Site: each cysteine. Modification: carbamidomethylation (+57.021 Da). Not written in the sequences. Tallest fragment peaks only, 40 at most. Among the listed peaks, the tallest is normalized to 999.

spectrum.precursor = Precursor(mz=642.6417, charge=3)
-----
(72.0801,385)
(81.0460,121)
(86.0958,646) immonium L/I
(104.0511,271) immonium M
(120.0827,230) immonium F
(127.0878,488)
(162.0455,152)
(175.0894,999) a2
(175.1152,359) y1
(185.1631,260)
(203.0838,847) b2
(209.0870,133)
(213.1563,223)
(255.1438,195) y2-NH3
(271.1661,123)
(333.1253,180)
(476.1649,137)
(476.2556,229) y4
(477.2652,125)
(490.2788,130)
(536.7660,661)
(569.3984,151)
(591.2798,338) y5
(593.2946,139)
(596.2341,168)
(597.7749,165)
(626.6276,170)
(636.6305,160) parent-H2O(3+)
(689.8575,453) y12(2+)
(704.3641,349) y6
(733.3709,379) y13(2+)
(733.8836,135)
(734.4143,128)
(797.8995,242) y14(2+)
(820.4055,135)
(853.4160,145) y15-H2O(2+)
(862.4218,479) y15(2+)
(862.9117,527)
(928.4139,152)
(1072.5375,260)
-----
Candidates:
  AMEESGNDKFLIDGFPR - 90%
Modifications: none; Formula: C84H128N22O28S; Calculated mass: 1924.8989 Da; Precursor error: +2.3 ppm; Bonds covered: 8 of 16; Order not fixed by the main ion series: A1-M2, G6-L11, G14-P16

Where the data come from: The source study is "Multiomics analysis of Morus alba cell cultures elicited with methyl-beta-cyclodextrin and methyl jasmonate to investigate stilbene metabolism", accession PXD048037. The biological material was derived from Morus alba. The peptides result from digestion with trypsin. How were the spectra acquired? On 6550 iFunnel Q-TOF LC/MS, using CID.